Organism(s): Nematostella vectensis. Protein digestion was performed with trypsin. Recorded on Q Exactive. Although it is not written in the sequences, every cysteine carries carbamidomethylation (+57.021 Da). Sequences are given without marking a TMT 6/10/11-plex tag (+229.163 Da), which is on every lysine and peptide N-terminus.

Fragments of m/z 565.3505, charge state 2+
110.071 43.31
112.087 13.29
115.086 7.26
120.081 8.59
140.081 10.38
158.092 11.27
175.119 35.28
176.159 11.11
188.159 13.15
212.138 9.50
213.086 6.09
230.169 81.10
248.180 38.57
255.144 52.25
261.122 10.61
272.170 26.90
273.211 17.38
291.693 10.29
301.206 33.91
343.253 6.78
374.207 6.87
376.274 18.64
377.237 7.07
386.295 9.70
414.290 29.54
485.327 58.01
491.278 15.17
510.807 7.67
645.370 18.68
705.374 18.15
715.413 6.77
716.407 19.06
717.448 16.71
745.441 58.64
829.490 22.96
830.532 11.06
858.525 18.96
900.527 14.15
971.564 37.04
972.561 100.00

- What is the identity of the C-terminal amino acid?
  The residue is arginine (R).

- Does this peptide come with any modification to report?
  No, none.

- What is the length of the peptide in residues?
  8 residues long.

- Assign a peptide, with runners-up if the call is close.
  AIAPYIPR (99%)

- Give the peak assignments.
  immonium R-NH3 112.087, y1-NH3 158.092, y1 175.119, whole tag 230.169, y2-NH3 255.144, int(PY) 261.122, y2 272.170, a1 273.211, b1 301.206, int(PYI) 374.207, a2 386.295, b2 414.290, b3 485.327, y5 645.370, y6 716.407, a5 717.448, b5 745.441, y7 829.490, a6 830.532, b6 858.525

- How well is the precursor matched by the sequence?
  The m/z calculates to 565.3502, so the error is +0.6 ppm.

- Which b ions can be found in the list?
  b1, b2, b3, b5 and b6.

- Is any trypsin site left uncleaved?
  No.